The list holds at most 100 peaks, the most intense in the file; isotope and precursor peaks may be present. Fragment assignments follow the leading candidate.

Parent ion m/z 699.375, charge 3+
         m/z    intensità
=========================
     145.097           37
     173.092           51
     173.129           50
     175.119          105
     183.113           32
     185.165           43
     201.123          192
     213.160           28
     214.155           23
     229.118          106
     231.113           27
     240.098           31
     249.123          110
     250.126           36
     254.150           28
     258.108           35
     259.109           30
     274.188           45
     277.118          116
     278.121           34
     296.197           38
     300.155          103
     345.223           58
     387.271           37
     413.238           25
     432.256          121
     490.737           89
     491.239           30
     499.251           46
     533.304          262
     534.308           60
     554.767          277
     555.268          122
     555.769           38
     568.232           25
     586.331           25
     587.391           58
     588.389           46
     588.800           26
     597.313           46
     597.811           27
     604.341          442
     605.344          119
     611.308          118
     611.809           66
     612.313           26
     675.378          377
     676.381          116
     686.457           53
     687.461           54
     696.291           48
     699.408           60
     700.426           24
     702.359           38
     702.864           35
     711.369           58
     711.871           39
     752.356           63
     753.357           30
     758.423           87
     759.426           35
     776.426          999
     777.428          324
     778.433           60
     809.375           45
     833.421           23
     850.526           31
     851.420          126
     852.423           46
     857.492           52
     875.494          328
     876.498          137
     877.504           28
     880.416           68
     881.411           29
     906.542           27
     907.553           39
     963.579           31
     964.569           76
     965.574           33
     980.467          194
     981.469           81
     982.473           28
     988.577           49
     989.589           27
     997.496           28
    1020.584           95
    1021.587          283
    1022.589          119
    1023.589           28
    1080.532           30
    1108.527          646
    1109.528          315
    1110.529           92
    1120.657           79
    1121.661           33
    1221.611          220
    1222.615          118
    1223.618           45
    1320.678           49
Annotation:
- 175.119: y1
- 274.188: y2
- 345.223: y3
- 432.256: y4
- 533.304: y5
- 604.341: y6
- 675.378: y7
- 776.426: y8
- 875.494: y9
- 988.577: y10
- 229.118: b2
- 300.155: b3
- 413.238: b4
- 752.356: b7
- 851.420: b8
- 980.467: b9
- 490.737: b9(2+)
- 1108.527: b10
- 554.767: b10(2+)
- 1221.611: b11
- 611.308: b11(2+)
- 1320.678: b12
- 711.369: b13(2+)
- 586.331: y6-18
- 833.421: b8-18
- 702.359: b13-18(2+)
- 201.123: a2
- 1080.532: a10
- 145.097: int(TA-28)
- 173.092: int(TA)
- 185.165: int(IV-28)
- 213.160: int(IV)
- 240.098: int(EQ-18)
- 258.108: int(EQ)
- 491.239: b9(2+) isotope
- 534.308: y5 isotope
- 555.268: b10(2+) isotope
- 555.769: b10(2+) 2nd isotope
- 605.344: y6 isotope
- 611.809: b11(2+) isotope
- 612.313: b11(2+) 2nd isotope
- 676.381: y7 isotope
- 702.864: b13-18(2+) isotope
- 711.871: b13(2+) isotope
- 753.357: b7 isotope
- 777.428: y8 isotope
- 778.433: y8 2nd isotope
- 852.423: b8 isotope
- 876.498: y9 isotope
- 877.504: y9 2nd isotope
- 981.469: b9 isotope
- 982.473: b9 2nd isotope
- 989.589: y10 isotope
- 1109.528: b10 isotope
- 1110.529: b10 2nd isotope
- 1222.615: b11 isotope
- 1223.618: b11 2nd isotope
Proposed peptide: DLAISHDVEQIVTAATSAVR [good]
Mods: none
Formula: C89H150N26O32
Bond coverage: 16 of 19
Measured neutral mass: 2095.103 Da
Residues the ladder does not order: D1-L2, S5-D7
Likely co-fragmented peptide: EFVGGGYVTVLVR (2+, m/z 698.39): b2 277.118, y3 387.271, y5 587.391, y6 686.457, y8 906.542, y10 1020.584

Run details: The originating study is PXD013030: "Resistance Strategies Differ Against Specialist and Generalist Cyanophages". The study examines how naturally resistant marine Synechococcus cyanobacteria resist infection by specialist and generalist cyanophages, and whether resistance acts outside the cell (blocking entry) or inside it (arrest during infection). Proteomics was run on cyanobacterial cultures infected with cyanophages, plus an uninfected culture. Sample conditions: organism: Synechococcus; treatment: cyanophage infection. The protein sample was treated with trypsin for digestion. MS/MS on Q Exactive, fragmentation by HCD.